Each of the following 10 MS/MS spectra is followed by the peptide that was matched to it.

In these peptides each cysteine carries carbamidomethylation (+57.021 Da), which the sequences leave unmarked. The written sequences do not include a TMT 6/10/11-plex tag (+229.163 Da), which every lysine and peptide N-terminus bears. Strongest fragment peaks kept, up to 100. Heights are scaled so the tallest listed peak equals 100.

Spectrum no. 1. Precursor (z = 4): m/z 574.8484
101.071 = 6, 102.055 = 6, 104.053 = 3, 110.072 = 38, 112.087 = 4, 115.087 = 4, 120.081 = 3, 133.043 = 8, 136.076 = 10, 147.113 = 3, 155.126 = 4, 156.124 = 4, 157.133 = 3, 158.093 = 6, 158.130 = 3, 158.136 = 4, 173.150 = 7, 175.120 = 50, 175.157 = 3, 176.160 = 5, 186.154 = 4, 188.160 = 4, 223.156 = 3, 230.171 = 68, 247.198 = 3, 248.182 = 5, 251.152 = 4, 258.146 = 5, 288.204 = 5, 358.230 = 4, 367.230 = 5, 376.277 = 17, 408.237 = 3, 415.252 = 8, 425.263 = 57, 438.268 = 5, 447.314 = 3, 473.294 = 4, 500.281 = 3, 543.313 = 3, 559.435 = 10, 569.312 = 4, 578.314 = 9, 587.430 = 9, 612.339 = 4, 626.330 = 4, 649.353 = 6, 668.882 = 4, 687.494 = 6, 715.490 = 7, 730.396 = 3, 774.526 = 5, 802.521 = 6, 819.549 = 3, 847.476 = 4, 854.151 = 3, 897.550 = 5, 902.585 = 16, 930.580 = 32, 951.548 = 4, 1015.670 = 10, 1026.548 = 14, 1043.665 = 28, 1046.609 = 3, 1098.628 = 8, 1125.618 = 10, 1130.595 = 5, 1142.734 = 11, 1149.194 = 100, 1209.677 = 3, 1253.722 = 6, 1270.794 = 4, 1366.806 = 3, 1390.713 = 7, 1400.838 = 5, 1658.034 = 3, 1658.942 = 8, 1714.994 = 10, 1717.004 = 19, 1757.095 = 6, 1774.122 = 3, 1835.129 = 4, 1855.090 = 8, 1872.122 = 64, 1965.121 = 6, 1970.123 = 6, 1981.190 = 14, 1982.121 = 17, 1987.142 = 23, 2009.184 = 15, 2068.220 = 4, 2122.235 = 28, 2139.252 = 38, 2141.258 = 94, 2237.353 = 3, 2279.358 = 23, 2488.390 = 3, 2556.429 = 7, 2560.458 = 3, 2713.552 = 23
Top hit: KQSQLVQEKDHLR
Confidence: firm
Matched intensity: 44%
Backbone bonds with an ion: 12 of 12
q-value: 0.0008
From protein: Alpha-taxilin (TXLNA, P40222)
Protein positions: 216-228
Explained peaks: 101.071 -> Q immonium; 102.055 -> E immonium; 110.072 -> H immonium; 112.087 -> R-NH3 immonium; 158.093 -> y1-NH3; 175.120 -> y1; 230.171 -> tag ion; 288.204 -> y2; 408.237 -> y3-NH3; 425.263 -> y3; 559.435 -> a1; 569.312 -> y7-NH3^2; 587.430 -> b1; 687.494 -> a2; 715.490 -> b2; 730.396 -> internal QEKD; 774.526 -> a3; 802.521 -> b3; 897.550 -> y5; 902.585 -> a4; 930.580 -> b4; 1015.670 -> a5; 1043.665 -> b5; 1142.734 -> b6; 1253.722 -> y8; 1270.794 -> b7; 1366.806 -> y9; 1757.095 -> b9; 1855.090 -> b10-NH3; 1872.122 -> b10; 1981.190 -> a11; 2009.184 -> b11

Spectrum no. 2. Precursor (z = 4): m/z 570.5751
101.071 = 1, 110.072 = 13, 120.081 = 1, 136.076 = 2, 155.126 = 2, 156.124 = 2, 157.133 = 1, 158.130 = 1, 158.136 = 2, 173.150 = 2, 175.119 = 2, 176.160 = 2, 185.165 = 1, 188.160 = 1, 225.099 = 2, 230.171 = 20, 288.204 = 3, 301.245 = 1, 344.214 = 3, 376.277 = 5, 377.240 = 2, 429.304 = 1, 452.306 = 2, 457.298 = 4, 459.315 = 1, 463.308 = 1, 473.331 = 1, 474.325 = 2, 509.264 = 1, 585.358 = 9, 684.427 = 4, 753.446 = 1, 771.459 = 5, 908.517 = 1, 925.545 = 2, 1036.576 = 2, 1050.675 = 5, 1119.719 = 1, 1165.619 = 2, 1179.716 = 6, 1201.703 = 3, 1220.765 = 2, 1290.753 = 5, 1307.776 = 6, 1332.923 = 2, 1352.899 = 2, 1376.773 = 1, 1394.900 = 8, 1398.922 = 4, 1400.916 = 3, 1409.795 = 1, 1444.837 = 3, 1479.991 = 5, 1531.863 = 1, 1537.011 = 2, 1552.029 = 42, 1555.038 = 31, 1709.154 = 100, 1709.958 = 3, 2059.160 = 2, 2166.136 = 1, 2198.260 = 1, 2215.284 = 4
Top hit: NIQVSHQEFSKM(ox)K
Confidence: good
Matched intensity: 27%
Backbone bonds with an ion: 9 of 12
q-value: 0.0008
From protein: Programmed cell death 6-interacting protein (PDCD6IP, Q8WUM4)
Protein positions: 628-640
Explained peaks: 101.071 -> Q immonium; 110.072 -> H immonium; 120.081 -> F immonium; 230.171 -> tag ion; 344.214 -> b1; 376.277 -> y1; 429.304 -> a2; 457.298 -> b2; 459.315 -> y2-CH4SO; 585.358 -> b3; 684.427 -> b4; 753.446 -> b5-H2O; 771.459 -> b5; 908.517 -> b6; 1036.576 -> b7; 1050.675 -> y5-CH4SO; 1165.619 -> b8; 1179.716 -> y6-CH4SO; 1307.776 -> y7-CH4SO; 1444.837 -> y8-CH4SO; 1531.863 -> y9-CH4SO

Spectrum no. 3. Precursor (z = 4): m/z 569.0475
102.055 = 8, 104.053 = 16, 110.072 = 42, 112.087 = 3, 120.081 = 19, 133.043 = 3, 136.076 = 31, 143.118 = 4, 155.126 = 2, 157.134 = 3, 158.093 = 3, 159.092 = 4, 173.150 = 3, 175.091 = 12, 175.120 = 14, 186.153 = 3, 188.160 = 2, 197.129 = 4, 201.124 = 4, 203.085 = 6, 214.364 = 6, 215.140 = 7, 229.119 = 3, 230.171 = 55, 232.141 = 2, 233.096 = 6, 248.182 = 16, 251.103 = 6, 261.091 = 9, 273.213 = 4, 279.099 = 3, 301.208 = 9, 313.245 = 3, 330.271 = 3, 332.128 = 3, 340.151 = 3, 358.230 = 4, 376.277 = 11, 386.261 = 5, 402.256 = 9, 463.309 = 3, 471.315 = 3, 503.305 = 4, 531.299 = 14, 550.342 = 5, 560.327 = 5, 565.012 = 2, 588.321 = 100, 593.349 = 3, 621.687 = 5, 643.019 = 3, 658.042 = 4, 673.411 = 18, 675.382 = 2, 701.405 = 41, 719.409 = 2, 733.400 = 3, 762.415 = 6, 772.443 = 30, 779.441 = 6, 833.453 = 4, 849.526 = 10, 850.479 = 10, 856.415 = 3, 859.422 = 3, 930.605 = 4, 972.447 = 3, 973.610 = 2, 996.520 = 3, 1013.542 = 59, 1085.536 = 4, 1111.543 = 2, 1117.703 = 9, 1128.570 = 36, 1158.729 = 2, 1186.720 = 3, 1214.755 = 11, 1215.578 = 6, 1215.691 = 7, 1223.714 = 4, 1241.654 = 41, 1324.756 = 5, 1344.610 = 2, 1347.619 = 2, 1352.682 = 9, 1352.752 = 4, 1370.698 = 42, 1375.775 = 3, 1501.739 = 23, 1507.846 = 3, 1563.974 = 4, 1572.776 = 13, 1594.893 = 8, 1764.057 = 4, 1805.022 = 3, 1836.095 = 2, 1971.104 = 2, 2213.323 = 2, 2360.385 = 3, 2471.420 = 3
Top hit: ATEGIAMEIDYASCKR
Confidence: firm
Matched intensity: 69%
Backbone bonds with an ion: 13 of 15
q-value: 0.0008
From protein: Paired amphipathic helix protein Sin3a (SIN3A, Q96ST3)
Protein positions: 538-553
Explained peaks: 102.055 -> E immonium; 104.053 -> M immonium; 112.087 -> R-NH3 immonium; 133.043 -> C(cam) immonium; 136.076 -> Y immonium; 158.093 -> y1-NH3; 175.091 -> internal AM-CO; 175.120 -> y1; 201.124 -> internal ID-CO; 203.085 -> internal AM; 229.119 -> internal ID; 230.171 -> tag ion; 233.096 -> internal ME-CO; 251.103 -> internal DY-CO; 261.091 -> internal ME; 273.213 -> a1; 279.099 -> internal DY; 301.208 -> b1; 332.128 -> internal AME; 402.256 -> b2; 503.305 -> a3; 531.299 -> b3; 560.327 -> a4; 588.321 -> b4; 673.411 -> a5; 675.382 -> y3-NH3; 701.405 -> b5; 762.415 -> y4-NH3; 772.443 -> b6; 779.441 -> y4; 833.453 -> y5-NH3; 850.479 -> y5; 996.520 -> y6-NH3; 1013.542 -> y6; 1111.543 -> y7-NH3; 1128.570 -> y7; 1241.654 -> y8; 1352.682 -> y9-H2O; 1370.698 -> y9; 1501.739 -> y10; 1572.776 -> y11

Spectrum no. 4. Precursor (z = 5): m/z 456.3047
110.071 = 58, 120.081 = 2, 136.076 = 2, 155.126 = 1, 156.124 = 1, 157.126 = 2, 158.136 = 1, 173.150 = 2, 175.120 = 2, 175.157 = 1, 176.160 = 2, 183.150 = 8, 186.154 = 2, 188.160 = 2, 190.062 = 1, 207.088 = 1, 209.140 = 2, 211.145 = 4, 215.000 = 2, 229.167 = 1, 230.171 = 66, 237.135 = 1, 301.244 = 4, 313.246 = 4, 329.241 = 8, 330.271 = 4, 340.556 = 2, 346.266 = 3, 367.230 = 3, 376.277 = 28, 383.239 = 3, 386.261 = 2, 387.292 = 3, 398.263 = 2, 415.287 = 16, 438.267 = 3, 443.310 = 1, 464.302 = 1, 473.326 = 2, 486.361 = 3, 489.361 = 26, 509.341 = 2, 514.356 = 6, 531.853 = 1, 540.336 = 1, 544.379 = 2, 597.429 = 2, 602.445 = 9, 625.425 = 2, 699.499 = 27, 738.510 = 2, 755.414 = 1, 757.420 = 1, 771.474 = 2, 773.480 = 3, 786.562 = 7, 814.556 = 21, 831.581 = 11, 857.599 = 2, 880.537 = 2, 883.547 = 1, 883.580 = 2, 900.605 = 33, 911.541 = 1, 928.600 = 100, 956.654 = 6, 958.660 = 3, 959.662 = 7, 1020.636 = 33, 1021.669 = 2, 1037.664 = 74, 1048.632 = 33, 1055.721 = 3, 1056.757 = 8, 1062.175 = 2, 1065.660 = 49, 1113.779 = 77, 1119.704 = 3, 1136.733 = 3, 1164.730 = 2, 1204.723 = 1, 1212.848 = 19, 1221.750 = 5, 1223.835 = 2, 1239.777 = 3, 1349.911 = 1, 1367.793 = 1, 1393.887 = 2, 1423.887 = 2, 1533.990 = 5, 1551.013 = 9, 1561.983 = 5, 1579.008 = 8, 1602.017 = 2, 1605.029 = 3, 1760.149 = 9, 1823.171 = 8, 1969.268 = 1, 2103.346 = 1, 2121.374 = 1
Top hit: VQKNHVGKPLLK
Confidence: firm
Matched intensity: 79%
Backbone bonds with an ion: 10 of 11
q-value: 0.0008
From protein: Protein FAM98B (FAM98B, Q52LJ0)
Protein positions: 185-196
Explained peaks: 110.071 -> H immonium; 183.150 -> internal PL-CO; 209.140 -> internal HV-CO; 211.145 -> internal PL; 230.171 -> tag ion; 237.135 -> internal HV; 301.244 -> a1; 329.241 -> b1; 376.277 -> y1; 387.292 -> internal GK-CO; 415.287 -> internal GK; 489.361 -> y2; 514.356 -> internal VGK; 602.445 -> y3; 625.425 -> internal GKPL; 699.499 -> y4; 786.562 -> a3; 814.556 -> b3; 900.605 -> a4; 928.600 -> b4; 1037.664 -> a5; 1048.632 -> b5-NH3; 1056.757 -> y5; 1065.660 -> b5; 1113.779 -> y6; 1136.733 -> a6; 1164.730 -> b6; 1204.723 -> b7-NH3; 1212.848 -> y7; 1221.750 -> b7; 1349.911 -> y8; 1551.013 -> a8; 1561.983 -> b8-NH3; 1579.008 -> b8

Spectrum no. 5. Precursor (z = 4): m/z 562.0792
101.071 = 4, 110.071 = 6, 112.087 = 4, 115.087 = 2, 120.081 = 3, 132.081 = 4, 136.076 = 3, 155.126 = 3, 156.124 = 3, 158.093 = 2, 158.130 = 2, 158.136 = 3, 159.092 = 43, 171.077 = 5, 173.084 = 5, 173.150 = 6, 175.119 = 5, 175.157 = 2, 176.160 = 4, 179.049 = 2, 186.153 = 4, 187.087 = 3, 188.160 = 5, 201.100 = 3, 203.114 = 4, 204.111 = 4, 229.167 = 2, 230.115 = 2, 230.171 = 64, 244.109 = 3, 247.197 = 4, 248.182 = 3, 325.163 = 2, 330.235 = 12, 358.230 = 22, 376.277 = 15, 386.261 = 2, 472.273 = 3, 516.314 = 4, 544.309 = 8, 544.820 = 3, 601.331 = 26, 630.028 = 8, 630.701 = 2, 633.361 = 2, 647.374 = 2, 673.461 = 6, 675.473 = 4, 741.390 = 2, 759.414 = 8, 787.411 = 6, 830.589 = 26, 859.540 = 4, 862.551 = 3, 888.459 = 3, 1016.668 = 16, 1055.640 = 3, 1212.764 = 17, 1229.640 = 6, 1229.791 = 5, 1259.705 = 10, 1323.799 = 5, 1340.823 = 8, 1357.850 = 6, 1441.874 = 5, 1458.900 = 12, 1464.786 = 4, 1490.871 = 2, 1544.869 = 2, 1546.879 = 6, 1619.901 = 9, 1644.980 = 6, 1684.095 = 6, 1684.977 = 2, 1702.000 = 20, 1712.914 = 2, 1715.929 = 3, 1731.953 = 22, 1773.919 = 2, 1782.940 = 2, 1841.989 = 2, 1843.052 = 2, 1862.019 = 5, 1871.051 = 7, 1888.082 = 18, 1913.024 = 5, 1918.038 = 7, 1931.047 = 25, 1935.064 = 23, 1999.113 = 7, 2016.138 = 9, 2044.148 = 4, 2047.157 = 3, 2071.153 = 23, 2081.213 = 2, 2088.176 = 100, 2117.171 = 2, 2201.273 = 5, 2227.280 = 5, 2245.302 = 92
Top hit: QWGWTQGRWPKK
Confidence: firm
Matched intensity: 52%
Backbone bonds with an ion: 9 of 11
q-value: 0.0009
From protein: Large ribosomal subunit protein uL22 (RPL17, P18621)
Protein positions: 75-86
Explained peaks: 101.071 -> Q immonium; 112.087 -> R-NH3 immonium; 159.092 -> W immonium; 230.171 -> tag ion; 330.235 -> a1; 358.230 -> b1; 376.277 -> y1; 516.314 -> a2; 544.309 -> b2; 601.331 -> b3; 630.028 -> y11^3; 759.414 -> a4; 787.411 -> b4; 830.589 -> y3; 888.459 -> b5; 1016.668 -> y4; 1212.764 -> y6-NH3; 1229.640 -> b8; 1229.791 -> y6; 1340.823 -> y7-NH3; 1357.850 -> y7; 1441.874 -> y8-NH3; 1458.900 -> y8; 1644.980 -> y9; 1684.977 -> y10-NH3; 1702.000 -> y10; 1871.051 -> y11-NH3; 1888.082 -> y11; 2245.302 -> parent

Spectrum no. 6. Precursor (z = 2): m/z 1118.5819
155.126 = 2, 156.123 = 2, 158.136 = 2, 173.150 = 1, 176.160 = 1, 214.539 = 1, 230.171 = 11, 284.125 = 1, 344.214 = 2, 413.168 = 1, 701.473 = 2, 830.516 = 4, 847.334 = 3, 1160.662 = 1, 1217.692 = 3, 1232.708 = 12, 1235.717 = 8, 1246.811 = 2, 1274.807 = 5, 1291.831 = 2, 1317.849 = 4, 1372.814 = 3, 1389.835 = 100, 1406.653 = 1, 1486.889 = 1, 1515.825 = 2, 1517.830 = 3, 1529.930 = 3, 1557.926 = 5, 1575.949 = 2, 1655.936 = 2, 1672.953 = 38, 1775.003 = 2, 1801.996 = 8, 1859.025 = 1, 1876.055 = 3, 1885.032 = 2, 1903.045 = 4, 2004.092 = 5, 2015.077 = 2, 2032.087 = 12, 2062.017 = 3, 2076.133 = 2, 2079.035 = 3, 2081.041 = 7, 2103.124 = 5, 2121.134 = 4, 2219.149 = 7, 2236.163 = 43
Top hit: NKESKDPADETEAD
Confidence: firm
Matched intensity: 77%
Backbone bonds with an ion: 12 of 13
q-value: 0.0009
From protein: Stathmin (STMN1, P16949)
Protein positions: 136-149
Explained peaks: 230.171 -> tag ion; 284.125 -> internal DPA; 344.214 -> b1; 413.168 -> internal PADE; 701.473 -> b2; 830.516 -> b3; 847.334 -> y8; 1246.811 -> a5; 1274.807 -> b5; 1372.814 -> b6-NH3; 1389.835 -> b6; 1406.653 -> y11; 1486.889 -> b7; 1529.930 -> a8; 1557.926 -> b8; 1655.936 -> b9-NH3; 1672.953 -> b9; 1801.996 -> b10; 1885.032 -> b11-H2O; 1903.045 -> b11; 2004.092 -> a12; 2015.077 -> b12-NH3; 2032.087 -> b12; 2103.124 -> b13; 2236.163 -> parent

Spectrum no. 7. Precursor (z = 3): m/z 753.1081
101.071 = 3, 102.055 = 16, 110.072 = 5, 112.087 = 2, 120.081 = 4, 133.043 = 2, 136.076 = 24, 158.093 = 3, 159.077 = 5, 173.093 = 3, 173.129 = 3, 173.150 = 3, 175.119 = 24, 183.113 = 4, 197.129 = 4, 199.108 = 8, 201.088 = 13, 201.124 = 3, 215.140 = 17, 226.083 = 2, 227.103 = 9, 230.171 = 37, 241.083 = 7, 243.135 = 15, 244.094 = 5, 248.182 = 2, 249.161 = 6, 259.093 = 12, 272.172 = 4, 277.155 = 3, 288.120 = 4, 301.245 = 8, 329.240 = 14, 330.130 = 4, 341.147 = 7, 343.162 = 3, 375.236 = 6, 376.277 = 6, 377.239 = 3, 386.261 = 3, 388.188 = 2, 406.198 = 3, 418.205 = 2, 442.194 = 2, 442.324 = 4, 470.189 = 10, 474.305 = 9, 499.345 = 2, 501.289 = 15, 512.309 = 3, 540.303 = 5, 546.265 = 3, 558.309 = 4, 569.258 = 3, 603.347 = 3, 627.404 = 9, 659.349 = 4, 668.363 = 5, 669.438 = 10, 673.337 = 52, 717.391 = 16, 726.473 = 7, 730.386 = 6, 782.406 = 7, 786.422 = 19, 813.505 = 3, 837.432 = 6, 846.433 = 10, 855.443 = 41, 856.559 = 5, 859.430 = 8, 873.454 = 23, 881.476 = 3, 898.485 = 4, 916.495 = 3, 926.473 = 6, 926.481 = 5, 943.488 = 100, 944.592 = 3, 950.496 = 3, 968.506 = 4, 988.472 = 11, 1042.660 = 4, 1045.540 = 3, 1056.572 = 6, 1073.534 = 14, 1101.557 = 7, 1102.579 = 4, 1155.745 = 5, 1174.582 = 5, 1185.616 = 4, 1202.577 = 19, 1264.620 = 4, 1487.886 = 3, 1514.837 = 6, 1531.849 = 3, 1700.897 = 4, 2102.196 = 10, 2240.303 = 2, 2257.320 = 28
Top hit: VLGQVSCELVSPKLNR
Confidence: good
Matched intensity: 22%
Backbone bonds with an ion: 10 of 15
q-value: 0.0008
From protein: Exosome complex component RRP45 (EXOSC9, Q06265)
Protein positions: 55-70
Explained peaks: 101.071 -> Q immonium; 102.055 -> E immonium; 112.087 -> R-NH3 immonium; 133.043 -> C(cam) immonium; 158.093 -> y1-NH3; 175.119 -> y1; 230.171 -> tag ion; 301.245 -> a1; 329.240 -> b1; 442.324 -> b2; 499.345 -> b3; 627.404 -> b4; 726.473 -> b5; 813.505 -> b6; 856.559 -> y5; 1042.660 -> y7; 1102.579 -> b8; 1155.745 -> y8; 1514.837 -> y11-NH3; 1531.849 -> y11; 2257.320 -> parent

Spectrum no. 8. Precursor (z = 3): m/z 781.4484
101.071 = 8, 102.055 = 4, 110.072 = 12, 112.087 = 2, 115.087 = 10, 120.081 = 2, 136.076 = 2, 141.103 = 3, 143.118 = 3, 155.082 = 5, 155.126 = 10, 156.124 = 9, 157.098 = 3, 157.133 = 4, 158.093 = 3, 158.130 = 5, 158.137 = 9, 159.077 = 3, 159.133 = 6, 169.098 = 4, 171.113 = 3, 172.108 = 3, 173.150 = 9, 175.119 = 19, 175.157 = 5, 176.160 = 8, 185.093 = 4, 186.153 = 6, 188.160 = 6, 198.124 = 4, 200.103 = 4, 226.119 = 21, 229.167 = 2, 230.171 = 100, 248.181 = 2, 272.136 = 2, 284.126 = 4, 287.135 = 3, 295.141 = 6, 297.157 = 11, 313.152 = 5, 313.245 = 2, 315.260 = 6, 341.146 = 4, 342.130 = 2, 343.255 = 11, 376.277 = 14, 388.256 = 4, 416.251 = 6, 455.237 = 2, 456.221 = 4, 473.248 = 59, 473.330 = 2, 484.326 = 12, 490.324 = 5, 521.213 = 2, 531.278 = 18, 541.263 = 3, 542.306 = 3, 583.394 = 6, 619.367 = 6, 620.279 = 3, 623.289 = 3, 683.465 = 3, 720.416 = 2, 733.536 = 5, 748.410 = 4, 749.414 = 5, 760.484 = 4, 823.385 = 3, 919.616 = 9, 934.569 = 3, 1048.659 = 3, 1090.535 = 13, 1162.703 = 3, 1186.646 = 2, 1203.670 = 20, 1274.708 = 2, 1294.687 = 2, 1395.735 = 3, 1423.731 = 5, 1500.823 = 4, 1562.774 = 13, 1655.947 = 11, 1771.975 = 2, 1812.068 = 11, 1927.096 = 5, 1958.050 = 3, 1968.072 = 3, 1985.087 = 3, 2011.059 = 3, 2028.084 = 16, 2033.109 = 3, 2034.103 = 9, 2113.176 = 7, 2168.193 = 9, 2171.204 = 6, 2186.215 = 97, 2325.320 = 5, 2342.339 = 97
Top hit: WDYEKNEWKK
Confidence: good
Matched intensity: 33%
Backbone bonds with an ion: 8 of 9
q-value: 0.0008
From protein: Cytochrome c oxidase subunit 4 isoform 1, mitochondrial (COX4I1, P13073)
Protein positions: 160-169
Explained peaks: 102.055 -> E immonium; 136.076 -> Y immonium; 230.171 -> tag ion; 376.277 -> y1; 388.256 -> a1; 416.251 -> b1; 531.278 -> b2; 733.536 -> y2; 760.484 -> y6^2; 823.385 -> b4; 919.616 -> y3; 1048.659 -> y4; 1162.703 -> y5; 1294.687 -> b6; 1395.735 -> a7; 1423.731 -> b7; 1812.068 -> y8; 1927.096 -> y9; 2342.339 -> parent

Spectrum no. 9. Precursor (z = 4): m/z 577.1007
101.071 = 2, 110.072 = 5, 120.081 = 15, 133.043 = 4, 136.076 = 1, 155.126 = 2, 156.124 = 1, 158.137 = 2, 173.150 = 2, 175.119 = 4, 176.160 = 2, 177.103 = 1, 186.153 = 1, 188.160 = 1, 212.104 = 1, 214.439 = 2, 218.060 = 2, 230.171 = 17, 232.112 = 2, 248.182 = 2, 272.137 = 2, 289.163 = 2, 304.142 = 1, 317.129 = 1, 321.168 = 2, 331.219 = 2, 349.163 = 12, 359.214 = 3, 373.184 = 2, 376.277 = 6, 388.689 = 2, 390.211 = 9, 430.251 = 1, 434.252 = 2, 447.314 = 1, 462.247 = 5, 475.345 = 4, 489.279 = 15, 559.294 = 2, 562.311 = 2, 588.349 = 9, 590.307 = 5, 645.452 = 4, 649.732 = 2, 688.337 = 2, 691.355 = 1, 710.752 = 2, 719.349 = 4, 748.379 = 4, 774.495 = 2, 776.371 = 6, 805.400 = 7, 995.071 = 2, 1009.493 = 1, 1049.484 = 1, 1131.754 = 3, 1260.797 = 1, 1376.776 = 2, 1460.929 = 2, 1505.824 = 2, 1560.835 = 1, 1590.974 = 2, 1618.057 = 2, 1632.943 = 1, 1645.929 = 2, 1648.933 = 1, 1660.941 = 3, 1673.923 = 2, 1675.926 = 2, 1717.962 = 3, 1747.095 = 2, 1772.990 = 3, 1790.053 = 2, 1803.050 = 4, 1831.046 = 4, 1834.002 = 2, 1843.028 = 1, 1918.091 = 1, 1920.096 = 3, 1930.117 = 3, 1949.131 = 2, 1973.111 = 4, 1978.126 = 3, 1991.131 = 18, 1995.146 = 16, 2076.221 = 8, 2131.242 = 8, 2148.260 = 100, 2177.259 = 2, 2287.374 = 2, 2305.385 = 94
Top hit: EAEEKEKEGIVK
Confidence: good
Matched intensity: 32%
Backbone bonds with an ion: 11 of 11
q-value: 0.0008
From protein: FACT complex subunit SPT16 (SUPT16H, Q9Y5B9)
Protein positions: 636-647
Explained peaks: 230.171 -> tag ion; 331.219 -> a1; 359.214 -> b1; 376.277 -> y1; 430.251 -> b2; 475.345 -> y2; 559.294 -> b3; 645.452 -> y4; 649.732 -> y11^3; 688.337 -> b4; 774.495 -> y5; 1131.754 -> y6; 1260.797 -> y7; 1618.057 -> y8; 1632.943 -> a8; 1660.941 -> b8; 1717.962 -> b9; 1747.095 -> y9; 1803.050 -> a10; 1831.046 -> b10; 1930.117 -> b11; 2305.385 -> parent

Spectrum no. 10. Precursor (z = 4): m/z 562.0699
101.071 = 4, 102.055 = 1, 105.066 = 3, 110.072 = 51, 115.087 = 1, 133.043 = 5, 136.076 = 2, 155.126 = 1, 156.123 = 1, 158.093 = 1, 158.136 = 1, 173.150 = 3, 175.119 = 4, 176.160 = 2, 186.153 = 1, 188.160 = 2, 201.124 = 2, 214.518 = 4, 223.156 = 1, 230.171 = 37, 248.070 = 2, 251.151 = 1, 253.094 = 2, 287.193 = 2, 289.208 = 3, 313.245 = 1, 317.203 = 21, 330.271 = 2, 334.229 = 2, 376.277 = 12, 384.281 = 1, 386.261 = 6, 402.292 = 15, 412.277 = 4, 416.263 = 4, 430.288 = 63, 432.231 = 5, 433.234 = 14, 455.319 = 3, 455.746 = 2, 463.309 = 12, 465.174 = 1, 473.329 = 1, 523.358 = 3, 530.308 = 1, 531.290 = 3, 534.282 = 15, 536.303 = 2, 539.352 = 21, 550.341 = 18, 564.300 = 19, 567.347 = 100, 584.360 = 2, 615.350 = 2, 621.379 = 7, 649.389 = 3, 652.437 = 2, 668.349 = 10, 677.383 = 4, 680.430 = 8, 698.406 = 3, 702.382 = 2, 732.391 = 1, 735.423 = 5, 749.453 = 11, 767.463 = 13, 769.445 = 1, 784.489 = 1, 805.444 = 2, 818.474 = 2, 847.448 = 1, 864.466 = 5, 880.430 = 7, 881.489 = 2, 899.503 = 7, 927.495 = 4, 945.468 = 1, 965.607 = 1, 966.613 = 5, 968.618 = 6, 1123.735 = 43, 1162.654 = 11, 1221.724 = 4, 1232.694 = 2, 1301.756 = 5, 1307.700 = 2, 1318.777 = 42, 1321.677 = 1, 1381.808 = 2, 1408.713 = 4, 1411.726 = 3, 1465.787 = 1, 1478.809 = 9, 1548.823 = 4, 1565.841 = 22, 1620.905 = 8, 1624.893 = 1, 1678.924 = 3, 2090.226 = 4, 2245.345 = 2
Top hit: SIHISCPKENASSK
Confidence: firm
Matched intensity: 68%
Backbone bonds with an ion: 13 of 13
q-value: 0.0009
From protein: Proteasomal ATPase-associated factor 1 (PAAF1, Q9BRP4)
Protein positions: 66-79
Explained peaks: 102.055 -> E immonium; 110.072 -> H immonium; 133.043 -> C(cam) immonium; 201.124 -> internal IS; 223.156 -> y2-H2O^2; 230.171 -> tag ion; 248.070 -> internal SC; 251.151 -> internal IH; 289.208 -> a1; 317.203 -> b1; 376.277 -> y1; 402.292 -> a2; 412.277 -> b2-H2O; 430.288 -> b2; 455.319 -> internal PK; 463.309 -> y2; 539.352 -> a3; 550.341 -> y3; 567.347 -> b3; 584.360 -> internal PKE; 615.350 -> internal CPK; 621.379 -> y4; 652.437 -> a4; 680.430 -> b4; 698.406 -> internal PKEN; 702.382 -> internal SCPK; 735.423 -> y5; 749.453 -> b5-H2O; 767.463 -> b5; 769.445 -> internal PKENA; 864.466 -> y6; 899.503 -> a6; 927.495 -> b6; 1221.724 -> y7; 1301.756 -> y8-NH3; 1318.777 -> y8; 1381.808 -> b8; 1478.809 -> y9; 1548.823 -> y10-NH3; 1565.841 -> y10; 1624.893 -> b10; 1678.924 -> y11

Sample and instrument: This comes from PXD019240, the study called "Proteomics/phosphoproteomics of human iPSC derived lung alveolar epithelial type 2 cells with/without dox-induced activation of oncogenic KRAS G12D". Taxon: Homo sapiens. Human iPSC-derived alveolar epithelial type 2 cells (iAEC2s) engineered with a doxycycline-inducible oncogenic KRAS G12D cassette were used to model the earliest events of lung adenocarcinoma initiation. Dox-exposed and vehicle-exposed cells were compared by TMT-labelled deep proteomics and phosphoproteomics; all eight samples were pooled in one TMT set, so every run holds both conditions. Peptides were produced with trypsin as the protease. Acquisition was done on Q Exactive HF-X. Note that fragments of known charge are reported as if singly charged.